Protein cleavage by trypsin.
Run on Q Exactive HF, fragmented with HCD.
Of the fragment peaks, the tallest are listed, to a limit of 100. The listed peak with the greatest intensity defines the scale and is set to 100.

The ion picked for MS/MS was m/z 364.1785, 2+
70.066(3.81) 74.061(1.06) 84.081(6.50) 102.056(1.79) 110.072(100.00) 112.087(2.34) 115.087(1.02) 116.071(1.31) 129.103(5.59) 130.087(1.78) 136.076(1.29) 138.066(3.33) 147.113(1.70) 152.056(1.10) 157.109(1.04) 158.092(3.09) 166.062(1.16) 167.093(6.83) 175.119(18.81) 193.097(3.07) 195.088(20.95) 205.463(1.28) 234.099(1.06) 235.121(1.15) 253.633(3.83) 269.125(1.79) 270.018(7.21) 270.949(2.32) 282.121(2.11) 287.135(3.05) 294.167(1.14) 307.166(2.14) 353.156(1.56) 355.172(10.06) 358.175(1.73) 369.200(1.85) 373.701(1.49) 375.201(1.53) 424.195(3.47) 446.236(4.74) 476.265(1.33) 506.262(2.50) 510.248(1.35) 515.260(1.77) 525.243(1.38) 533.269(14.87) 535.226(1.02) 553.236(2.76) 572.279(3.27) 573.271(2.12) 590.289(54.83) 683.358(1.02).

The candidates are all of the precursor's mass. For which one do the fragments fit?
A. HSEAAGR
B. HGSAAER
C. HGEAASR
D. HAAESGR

Answer: B

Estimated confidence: 99%
Fragment matches: 110.072 = immonium H, 590.289 = y6, 195.088 = b2, 175.119 = y1, 533.269 = y5, 355.172 = parent-H2O(2+), 167.093 = a2, 446.236 = y4, 424.195 = b5, 572.279 = y6-H2O, 158.092 = y1-NH3, 287.135 = y2-NH3, 553.236 = b6, 112.087 = immonium R-NH3, 282.121 = b3, 102.056 = immonium E, 515.260 = y5-H2O, 358.175 = y3-NH3, 353.156 = b4, 375.201 = y3, 525.243 = a6, 157.109 = y1-H2O, 535.226 = b6-H2O